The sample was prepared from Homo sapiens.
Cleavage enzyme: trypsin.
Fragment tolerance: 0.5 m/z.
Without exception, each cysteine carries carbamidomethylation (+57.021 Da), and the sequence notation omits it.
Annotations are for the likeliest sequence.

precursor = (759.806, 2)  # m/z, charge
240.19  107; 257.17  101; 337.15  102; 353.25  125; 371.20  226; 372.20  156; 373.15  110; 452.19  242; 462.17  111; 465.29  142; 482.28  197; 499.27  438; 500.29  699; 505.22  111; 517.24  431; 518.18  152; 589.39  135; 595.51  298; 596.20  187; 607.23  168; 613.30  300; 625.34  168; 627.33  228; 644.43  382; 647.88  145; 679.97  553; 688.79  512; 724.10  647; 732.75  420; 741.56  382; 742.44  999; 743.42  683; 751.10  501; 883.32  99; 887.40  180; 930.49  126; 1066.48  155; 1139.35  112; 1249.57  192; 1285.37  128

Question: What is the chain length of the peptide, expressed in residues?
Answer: 13 residues.

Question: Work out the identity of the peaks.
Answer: y4 (452.19) | y11²⁺ (688.79) | y12²⁺ (724.10) | b11 (1285.37) | a5 (505.22) | y11-H2O²⁺ or b6 (679.97) | precursor-H2O²⁺ (751.10)

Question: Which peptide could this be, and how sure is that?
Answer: AATECM[+15.9949]CNLAM[+15.9949]SK
Confidence: 99%

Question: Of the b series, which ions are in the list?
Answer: b11.

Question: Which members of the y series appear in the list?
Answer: y4, y11 and y12.

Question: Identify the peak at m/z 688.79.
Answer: Identity of m/z 688.79: y11²⁺ - the last 11 residues (TECMCNLAMSK), charge 2+.

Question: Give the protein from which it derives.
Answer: Protein unc-45 homolog A (UNC45A, Q9H3U1), residues 794 to 806.